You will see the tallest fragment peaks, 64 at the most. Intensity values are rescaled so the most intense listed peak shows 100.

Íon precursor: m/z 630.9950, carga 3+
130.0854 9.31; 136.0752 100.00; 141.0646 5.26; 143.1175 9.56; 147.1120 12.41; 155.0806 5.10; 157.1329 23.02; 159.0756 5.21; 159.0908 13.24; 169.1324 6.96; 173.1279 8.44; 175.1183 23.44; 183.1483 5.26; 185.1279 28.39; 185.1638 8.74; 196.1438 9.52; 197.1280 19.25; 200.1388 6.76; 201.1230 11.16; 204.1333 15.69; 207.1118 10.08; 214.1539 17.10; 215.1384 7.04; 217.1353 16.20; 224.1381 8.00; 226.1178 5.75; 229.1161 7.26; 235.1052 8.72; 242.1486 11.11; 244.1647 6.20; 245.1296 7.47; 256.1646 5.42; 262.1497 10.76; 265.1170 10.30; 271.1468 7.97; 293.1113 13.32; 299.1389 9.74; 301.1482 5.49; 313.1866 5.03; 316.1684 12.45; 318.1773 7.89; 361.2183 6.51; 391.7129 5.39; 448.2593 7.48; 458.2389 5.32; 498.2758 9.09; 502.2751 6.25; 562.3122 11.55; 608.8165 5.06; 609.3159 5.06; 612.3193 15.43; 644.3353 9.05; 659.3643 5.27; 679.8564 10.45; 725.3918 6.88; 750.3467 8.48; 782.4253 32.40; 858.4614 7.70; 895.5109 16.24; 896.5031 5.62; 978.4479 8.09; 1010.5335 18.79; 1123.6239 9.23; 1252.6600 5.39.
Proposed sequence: QLAYYELDLGLNHVSR
Posterior probability: 99%
Modified residues: none; Chemical formula: C85H131N23O26; Calculated monoisotopic mass: 1889.9636 Da; Explained intensity: 60%; Bonds covered: 12 of 15; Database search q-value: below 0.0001; Protein match: Cleavage/polyadenylation specificity factor A subunit N-terminal domain-containing protein (PTTT1_LOCUS1815, A0A8J9X0R6); Species: Phaeodactylum tricornutum; Observed mass: 1889.963 Da; Order not shown by the fragments: Q1-L2, G10-L11
Ion assignments:
130.0854 9.31 (unknown); 136.0752 100.00 (immonium Y); 141.0646 5.26 (unknown); 143.1175 9.56 (unknown); 147.1120 12.41 (unknown); 155.0806 5.10 (unknown); 157.1329 23.02 (internal LA-CO); 159.0756 5.21 (unknown); 159.0908 13.24 (unknown); 169.1324 6.96 (unknown); 173.1279 8.44 (unknown); 175.1183 23.44 (y1); 183.1483 5.26 (unknown); 185.1279 28.39 (internal LA); 185.1638 8.74 (unknown); 196.1438 9.52 (unknown); 197.1280 19.25 (unknown); 200.1388 6.76 (unknown); 201.1230 11.16 (internal LD-CO); 204.1333 15.69 (unknown); 207.1118 10.08 (internal AY-CO); 214.1539 17.10 (a2); 215.1384 7.04 (unknown); 217.1353 16.20 (unknown); 224.1381 8.00 (b2-H2O); 226.1178 5.75 (unknown); 229.1161 7.26 (internal LD); 235.1052 8.72 (internal AY); 242.1486 11.11 (b2); 244.1647 6.20 (unknown); 245.1296 7.47 (unknown); 256.1646 5.42 (unknown); 262.1497 10.76 (y2); 265.1170 10.30 (internal YE-CO); 271.1468 7.97 (unknown); 293.1113 13.32 (internal YE); 299.1389 9.74 (unknown); 301.1482 5.49 (unknown); 313.1866 5.03 (b3); 316.1684 12.45 (unknown); 318.1773 7.89 (unknown); 361.2183 6.51 (y3); 391.7129 5.39 (y7²⁺); 448.2593 7.48 (y8²⁺); 458.2389 5.32 (b4-H2O); 498.2758 9.09 (y4); 502.2751 6.25 (unknown); 562.3122 11.55 (y10²⁺); 608.8165 5.06 (unknown); 609.3159 5.06 (unknown); 612.3193 15.43 (y5); 644.3353 9.05 (unknown); 659.3643 5.27 (unknown); 679.8564 10.45 (unknown); 725.3918 6.88 (unknown); 750.3467 8.48 (b6-H2O); 782.4253 32.40 (y7); 858.4614 7.70 (unknown); 895.5109 16.24 (y8); 896.5031 5.62 (unknown); 978.4479 8.09 (b8-H2O); 1010.5335 18.79 (y9); 1123.6239 9.23 (y10); 1252.6600 5.39 (y11).

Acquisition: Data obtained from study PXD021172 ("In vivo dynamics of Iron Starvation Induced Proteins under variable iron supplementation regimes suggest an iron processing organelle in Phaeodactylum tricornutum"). The sample analysed here came from Phaeodactylum tricornutum. Conditions of this sample: material: cells. enzyme=trypsin. Instrument for these spectra: Q Exactive Plus.